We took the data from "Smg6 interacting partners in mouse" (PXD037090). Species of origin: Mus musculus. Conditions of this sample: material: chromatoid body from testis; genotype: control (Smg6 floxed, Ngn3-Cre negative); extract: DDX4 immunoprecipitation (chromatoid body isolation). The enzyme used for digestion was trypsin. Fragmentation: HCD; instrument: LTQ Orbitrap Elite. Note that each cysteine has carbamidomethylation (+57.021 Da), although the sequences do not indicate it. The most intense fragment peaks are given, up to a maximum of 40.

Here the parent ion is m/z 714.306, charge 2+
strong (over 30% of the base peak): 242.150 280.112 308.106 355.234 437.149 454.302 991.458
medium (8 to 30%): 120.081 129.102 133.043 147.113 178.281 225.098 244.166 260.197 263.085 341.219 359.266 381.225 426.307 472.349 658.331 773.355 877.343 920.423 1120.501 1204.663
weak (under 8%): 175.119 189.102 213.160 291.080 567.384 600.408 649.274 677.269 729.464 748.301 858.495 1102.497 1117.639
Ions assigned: 147.113 y1, 244.166 y2, 381.225 y3, 658.331 y5, 773.355 y6, 920.423 y7, 991.458 y8, 1120.501 y9, 308.106 b2, 437.149 b3, 129.102 y1-H2O, 1102.497 y9-H2O, 133.043 a1, 280.112 a2, 120.081 immonium F
What it could be:
  CFEAFDNYHPK, almost certain, 99%
Calculated mass: 1426.5976 Da
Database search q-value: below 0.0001
Species: Mus musculus
Order taken from the database: C1-F2, N7-Y8